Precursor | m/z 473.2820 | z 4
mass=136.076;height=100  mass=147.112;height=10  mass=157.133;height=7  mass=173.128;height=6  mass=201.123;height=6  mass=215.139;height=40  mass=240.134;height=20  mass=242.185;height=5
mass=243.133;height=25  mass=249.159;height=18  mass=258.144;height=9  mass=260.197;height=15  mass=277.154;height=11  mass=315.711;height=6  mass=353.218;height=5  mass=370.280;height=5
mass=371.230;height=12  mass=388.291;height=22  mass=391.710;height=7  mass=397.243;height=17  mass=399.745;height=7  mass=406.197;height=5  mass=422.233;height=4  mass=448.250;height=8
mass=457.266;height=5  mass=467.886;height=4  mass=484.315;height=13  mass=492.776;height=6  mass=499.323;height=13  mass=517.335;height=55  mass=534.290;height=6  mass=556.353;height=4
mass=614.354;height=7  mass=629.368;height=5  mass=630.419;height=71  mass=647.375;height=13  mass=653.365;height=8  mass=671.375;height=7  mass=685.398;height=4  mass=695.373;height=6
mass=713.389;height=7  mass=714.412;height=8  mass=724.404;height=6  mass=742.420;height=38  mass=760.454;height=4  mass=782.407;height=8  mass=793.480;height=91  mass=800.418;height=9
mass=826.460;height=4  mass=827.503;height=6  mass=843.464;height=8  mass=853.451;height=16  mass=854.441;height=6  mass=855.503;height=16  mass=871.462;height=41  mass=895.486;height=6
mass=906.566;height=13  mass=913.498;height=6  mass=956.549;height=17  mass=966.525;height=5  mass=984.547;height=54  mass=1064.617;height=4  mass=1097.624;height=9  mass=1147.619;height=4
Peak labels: 147.112 [y1] | 260.197 [y2] | 388.291 [y3] | 517.335 [y4] | 630.419 [y5] | 315.711 [y5²⁺] | 793.480 [y6] | 397.243 [y6²⁺] | 906.566 [y7] | 1064.617 [y9] | 760.454 [y13²⁺] | 243.133 [b2] | 713.389 [b6] | 913.498 [b8] | 457.266 [b8²⁺] | 984.547 [b9] | 492.776 [b9²⁺] | 1097.624 [b10] | 242.185 [y2-H2O] | 370.280 [y3-H2O] | 499.323 [y4-H2O] | 695.373 [b6-H2O] | 895.486 [b8-H2O] | 448.250 [b8-H2O²⁺] | 966.525 [b9-H2O] | 215.139 [a2] | 685.398 [a6] | 956.549 [a9] | 173.128 [int. SL-CO] | 201.123 [int. SL] | 240.134 [int. EK-H2O] | 249.159 [int. IY-CO] | 258.144 [int. EK] | 277.154 [int. IY] | 353.218 [int. LEK-H2O] | 371.230 [int. LEK] | 406.197 [int. YLE] | 484.315 [int. LEKL] | 534.290 [int. YLEK] | 136.076 [immonium Y]
Suggested sequence: LEQVRSLSAIYLEKLK - 0.99
Formula: C86H148N22O25
Theoretical neutral mass: 1889.0986 Da
Matched intensity: 75%
Cleavages seen: 12 of 15
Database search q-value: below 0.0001
From protein: Plectin (Plec, Q9QXS1)
Precursor neutral mass: 1889.099 Da
Order not fixed by the main ion series: L1-E2, V4-S6

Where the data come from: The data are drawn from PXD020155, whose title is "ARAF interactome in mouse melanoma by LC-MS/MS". Species of origin: Mus musculus. Recorded for this sample: strain: NRAS-mutated mouse melanoma cells; material: cultured melanoma cells; medium: HAM F-12 with 10% fetal bovine serum; extract: anti-ARAF immunoprecipitation, on-bead tryptic digest. Digestion: trypsin. Fragmentation was carried out by HCD, with Q Exactive HF-X as the instrument.